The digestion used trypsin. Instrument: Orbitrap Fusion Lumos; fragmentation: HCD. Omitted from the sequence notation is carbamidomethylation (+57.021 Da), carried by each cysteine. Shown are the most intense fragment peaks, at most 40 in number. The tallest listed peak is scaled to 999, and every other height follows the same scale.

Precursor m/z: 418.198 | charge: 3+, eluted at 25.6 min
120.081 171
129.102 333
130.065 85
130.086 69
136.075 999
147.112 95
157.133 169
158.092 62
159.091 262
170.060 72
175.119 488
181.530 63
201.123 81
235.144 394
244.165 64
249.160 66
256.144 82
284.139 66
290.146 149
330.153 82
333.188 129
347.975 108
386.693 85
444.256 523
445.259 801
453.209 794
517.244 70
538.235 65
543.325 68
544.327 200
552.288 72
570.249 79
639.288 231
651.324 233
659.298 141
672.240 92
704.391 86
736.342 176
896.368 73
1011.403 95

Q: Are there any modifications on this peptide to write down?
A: No modifications to list.

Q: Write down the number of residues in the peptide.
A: Peptide length = 9 residues.

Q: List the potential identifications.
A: IKDCPWYDR
Certainty: near certain, 99%
Could also be: none

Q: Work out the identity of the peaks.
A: 136.075: imm Y, 158.092: y1-NH3, 159.091: imm W, 175.119: y1, 256.144: PW-CO internal, 284.139: PW internal, 290.146: y2, 453.209: y3, 517.244: b4, 570.249: y8++, 639.288: y4, 736.342: y5, 896.368: y6, 1011.403: y7

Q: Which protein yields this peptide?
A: Cleavage and polyadenylation specificity factor subunit 4 (CPSF4, O95639), residues 121 to 129.

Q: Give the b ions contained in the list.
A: b4.